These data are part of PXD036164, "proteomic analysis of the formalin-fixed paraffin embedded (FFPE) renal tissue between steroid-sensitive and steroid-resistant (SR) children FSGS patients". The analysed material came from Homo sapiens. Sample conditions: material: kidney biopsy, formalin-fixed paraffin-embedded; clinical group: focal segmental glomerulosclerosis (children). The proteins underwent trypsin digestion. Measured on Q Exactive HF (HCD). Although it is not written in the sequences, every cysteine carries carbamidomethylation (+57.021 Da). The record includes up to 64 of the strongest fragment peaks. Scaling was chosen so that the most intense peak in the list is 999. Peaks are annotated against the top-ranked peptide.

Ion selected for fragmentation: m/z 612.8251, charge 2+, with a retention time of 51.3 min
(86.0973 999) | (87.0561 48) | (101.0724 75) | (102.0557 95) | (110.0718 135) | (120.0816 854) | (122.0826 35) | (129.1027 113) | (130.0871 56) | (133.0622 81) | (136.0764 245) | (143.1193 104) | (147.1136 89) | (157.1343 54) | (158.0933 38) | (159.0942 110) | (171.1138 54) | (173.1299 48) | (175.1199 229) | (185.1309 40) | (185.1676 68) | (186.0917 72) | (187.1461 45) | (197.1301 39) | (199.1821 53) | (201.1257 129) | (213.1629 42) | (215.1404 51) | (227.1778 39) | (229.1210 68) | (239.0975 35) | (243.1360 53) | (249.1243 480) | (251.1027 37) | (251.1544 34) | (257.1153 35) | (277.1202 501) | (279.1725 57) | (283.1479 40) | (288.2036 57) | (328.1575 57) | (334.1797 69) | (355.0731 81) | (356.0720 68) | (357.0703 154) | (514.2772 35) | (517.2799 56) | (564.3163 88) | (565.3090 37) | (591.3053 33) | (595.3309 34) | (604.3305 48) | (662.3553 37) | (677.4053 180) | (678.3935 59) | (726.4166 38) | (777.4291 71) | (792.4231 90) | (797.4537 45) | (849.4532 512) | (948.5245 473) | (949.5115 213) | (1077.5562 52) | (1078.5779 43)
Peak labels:
175.1199,y1 +R
288.2036,y2 +I
564.3163,y4 +M(+31.99)L
677.4053,y5 +I
792.4231,y6 +D
849.4532,y7 +G
948.5245,y8 +V
1077.5562,y9 +E
277.1202,b2 +FE
158.0933,y1-NH3
249.1243,a2
199.1821,int(LI-CO)
201.1257,int(EV-CO)
227.1778,int(LI)
229.1210,int(EV)
86.0973,immonium L/I
102.0557,immonium E
120.0816,immonium F
Peptide: FEVGDIM(+31.99)LIR (very likely, 90%)
Formula: C54H89N13O17S | Explained intensity: 62% | Cleavages seen: 8 of 9 | Protein match: Purine nucleoside phosphorylase (PNP, P00491) | Protein positions: 124-133 | Protein's organism: Homo sapiens | Measured neutral mass: 1223.636 Da | Order not shown by the fragments: M7-L8